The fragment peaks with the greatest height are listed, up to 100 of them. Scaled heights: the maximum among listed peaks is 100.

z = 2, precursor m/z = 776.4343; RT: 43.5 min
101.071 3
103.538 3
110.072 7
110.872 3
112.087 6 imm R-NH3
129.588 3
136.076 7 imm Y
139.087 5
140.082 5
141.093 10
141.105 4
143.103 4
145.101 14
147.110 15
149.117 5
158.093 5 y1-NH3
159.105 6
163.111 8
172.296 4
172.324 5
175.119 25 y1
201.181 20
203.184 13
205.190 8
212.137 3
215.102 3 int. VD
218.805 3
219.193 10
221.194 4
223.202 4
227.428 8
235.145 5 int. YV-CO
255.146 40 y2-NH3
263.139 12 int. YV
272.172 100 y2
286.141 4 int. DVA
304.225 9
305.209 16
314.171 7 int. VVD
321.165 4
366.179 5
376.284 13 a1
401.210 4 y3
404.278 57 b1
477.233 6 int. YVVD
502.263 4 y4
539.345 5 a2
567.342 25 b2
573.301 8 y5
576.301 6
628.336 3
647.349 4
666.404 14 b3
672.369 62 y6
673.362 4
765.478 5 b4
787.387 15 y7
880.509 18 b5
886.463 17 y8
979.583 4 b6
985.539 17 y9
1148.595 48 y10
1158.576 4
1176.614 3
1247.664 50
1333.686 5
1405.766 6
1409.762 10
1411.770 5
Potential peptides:
1. [iTRAQ8plex]-VYVVDVATEPR	99%
Modifications: an iTRAQ 8-plex tag on the N-terminus
Molecular formula: C63[13C]7H114N17[15N]O21
Share of listed intensity explained: 63%
Bond coverage: 10 of 10
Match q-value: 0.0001
Observed mass: 1550.854 Da

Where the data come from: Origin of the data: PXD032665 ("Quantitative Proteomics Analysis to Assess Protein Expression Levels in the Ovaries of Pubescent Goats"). Derived from Capra hircus. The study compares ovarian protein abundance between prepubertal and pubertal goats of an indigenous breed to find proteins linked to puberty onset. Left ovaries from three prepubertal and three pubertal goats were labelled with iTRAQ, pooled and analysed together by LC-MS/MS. The sample: strain: Anhui white goat; material: ovary; itraq mix: prepubertal and pubertal ovaries. Cleaved with trypsin. Mass spectrometer used: Q Exactive HF.